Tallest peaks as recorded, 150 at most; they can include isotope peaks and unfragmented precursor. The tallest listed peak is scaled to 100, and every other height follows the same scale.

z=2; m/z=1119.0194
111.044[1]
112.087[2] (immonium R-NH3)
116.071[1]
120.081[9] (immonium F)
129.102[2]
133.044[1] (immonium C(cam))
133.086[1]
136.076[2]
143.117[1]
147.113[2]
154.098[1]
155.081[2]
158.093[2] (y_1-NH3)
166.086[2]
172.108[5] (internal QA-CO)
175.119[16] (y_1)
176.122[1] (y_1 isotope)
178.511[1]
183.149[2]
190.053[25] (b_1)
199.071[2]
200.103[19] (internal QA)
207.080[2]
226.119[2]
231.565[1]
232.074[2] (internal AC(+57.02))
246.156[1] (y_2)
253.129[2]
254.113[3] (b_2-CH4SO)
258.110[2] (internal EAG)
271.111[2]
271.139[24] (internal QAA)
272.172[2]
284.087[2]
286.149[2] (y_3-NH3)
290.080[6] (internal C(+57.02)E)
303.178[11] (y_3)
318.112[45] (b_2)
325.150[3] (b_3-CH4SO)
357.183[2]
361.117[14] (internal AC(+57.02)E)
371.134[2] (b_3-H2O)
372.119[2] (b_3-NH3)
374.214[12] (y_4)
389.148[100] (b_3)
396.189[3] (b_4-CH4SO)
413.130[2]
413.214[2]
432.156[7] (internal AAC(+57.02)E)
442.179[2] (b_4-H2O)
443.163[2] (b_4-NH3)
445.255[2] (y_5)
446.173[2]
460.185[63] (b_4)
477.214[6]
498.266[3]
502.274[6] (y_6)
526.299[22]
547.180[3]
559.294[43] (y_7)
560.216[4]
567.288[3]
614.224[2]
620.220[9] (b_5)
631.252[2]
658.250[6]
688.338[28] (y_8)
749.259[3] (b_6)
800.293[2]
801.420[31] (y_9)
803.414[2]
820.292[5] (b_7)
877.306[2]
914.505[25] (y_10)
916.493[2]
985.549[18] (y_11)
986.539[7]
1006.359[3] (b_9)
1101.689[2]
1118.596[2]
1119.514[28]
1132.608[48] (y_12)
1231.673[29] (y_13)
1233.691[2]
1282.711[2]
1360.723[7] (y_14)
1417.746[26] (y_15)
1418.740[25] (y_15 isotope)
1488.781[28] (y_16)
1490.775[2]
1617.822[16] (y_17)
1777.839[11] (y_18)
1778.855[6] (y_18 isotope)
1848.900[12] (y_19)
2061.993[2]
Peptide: (+42.01)-M(+15.99)QAAC(+57.02)EAGEVFALLEGGAAGAR
Probability: 0.99
Modified residues: acetylation on the N-terminus, oxidation on M1 and carbamidomethylation on C5; Elemental formula: C93H149N27O33S2; Theoretical neutral mass: 2236.0253 Da; Bond coverage: 21 of 21; Organism: Spodoptera frugiperda; Observed mass: 2236.024 Da

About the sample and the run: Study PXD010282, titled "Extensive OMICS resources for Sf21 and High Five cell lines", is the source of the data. Organisms in this study: Spodoptera frugiperda and Trichoplusia ni. Digestion: trypsin. These are deconvoluted peaks, so an ion of higher charge, the precursor included, can appear at its 1+ m/z.